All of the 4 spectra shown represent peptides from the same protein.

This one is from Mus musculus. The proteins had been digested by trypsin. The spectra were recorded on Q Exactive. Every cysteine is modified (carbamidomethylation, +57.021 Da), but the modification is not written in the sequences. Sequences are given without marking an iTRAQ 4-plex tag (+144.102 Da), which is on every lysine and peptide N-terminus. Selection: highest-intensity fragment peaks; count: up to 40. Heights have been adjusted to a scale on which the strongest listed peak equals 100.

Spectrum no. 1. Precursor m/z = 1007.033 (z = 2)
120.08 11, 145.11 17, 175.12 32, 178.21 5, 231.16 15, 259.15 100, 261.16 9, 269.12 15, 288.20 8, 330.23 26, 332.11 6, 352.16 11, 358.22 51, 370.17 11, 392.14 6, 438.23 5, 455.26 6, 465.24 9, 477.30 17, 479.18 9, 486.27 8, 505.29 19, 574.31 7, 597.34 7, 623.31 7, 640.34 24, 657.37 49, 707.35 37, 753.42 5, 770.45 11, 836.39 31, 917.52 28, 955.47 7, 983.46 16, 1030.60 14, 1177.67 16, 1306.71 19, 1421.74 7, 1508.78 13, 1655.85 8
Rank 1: NVFSDEFIFLPGNTLR, 99%
Assignments: 120.08 [imm. F]; 145.11 [intact tag]; 175.12 [y1+]; 231.16 [a1+]; 259.15 [b1+]; 261.16 [int. FI]; 269.12 [int. PGN]; 288.20 [y2+]; 330.23 [a2+]; 332.11 [int. SDE]; 358.22 [b2+]; 370.17 [int. PGNT]; 392.14 [int. DEF]; 477.30 [a3+]; 479.18 [int. FSDE]; 486.27 [y4-NH3+]; 505.29 [b3+]; 574.31 [b4-H2O+]; 640.34 [y6-NH3+]; 657.37 [y6+]; 707.35 [b5+]; 753.42 [y7-NH3+]; 770.45 [y7+]; 836.39 [b6+]; 917.52 [y8+]; 955.47 [a7+]; 983.46 [b7+]; 1030.60 [y9+]; 1177.67 [y10+]; 1306.71 [y11+]; 1421.74 [y12+]; 1508.78 [y13+]; 1655.85 [y14+]

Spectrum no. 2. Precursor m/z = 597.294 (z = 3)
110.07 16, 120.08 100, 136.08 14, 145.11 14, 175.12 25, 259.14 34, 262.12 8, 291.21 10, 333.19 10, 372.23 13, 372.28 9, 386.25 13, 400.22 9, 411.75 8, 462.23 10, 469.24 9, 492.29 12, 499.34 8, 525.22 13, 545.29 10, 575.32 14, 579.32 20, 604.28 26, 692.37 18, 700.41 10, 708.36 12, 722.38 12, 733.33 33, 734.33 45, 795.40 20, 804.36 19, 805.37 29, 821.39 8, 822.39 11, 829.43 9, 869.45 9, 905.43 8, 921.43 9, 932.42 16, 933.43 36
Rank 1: CGYAPVEFFLEGTR, 99%
Assignments: 120.08 [imm. F]; 136.08 [imm. Y]; 145.11 [intact tag]; 175.12 [y1+]; 333.19 [y3+]; 462.23 [y4+]; 525.22 [b3+]; 575.32 [y5+]; 722.38 [y6+]; 869.45 [y7+]; 921.43 [b7+]

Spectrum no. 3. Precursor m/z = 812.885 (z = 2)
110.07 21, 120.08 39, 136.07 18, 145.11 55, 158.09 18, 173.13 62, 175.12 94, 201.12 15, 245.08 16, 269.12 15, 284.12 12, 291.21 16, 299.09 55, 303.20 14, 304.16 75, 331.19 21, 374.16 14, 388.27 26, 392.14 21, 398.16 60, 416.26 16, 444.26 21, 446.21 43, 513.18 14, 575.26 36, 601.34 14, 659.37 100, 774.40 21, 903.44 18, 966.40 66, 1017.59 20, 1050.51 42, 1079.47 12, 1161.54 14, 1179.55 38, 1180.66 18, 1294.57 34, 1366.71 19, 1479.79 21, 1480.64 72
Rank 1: WDEFEDLLEER, 99%
Assignments: 120.08 [imm. F]; 145.11 [intact tag]; 158.09 [y1-NH3+]; 175.12 [y1+]; 245.08 [int. DE]; 303.20 [a1+]; 304.16 [y2+]; 331.19 [b1+]; 392.14 [int. DEF]; 446.21 [b2+]; 575.26 [b3+]; 659.37 [y5+]; 774.40 [y6+]; 903.44 [y7+]; 966.40 [b6+]; 1050.51 [y8+]; 1079.47 [b7+]; 1161.54 [y9-H2O+]; 1179.55 [y9+]; 1294.57 [y10+]

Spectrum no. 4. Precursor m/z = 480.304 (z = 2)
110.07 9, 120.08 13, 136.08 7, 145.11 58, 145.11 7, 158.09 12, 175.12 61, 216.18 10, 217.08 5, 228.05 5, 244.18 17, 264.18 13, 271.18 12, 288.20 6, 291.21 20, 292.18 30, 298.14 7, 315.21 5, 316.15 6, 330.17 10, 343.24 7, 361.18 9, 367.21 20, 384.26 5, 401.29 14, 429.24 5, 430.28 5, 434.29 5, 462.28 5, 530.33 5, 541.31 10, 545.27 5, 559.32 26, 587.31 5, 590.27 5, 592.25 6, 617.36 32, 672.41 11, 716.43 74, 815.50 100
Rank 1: VVSELLR, 99%
Assignments: 145.11 [intact tag]; 158.09 [y1-NH3+]; 175.12 [y1+]; 216.18 [a1+]; 217.08 [int. SE]; 244.18 [b1+]; 271.18 [y2-NH3+]; 288.20 [y2+]; 298.14 [int. VSE-H2O]; 316.15 [int. VSE]; 330.17 [int. SEL]; 343.24 [b2+]; 384.26 [y3-NH3+]; 401.29 [y3+]; 429.24 [int. VSEL]; 430.28 [b3+]; 530.33 [y4+]; 541.31 [b4-H2O+]; 559.32 [b4+]; 617.36 [y5+]; 672.41 [b5+]; 716.43 [y6+]

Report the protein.
Dihydroxyacetone phosphate acyltransferase (Gnpat, P98192).

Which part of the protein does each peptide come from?
WDEFEDLLEER (31-41), VVSELLR (195-201), CGYAPVEFFLEGTR (232-245), NVFSDEFIFLPGNTLR (518-533).

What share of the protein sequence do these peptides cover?
covered=48; length=678 residues; coverage=7%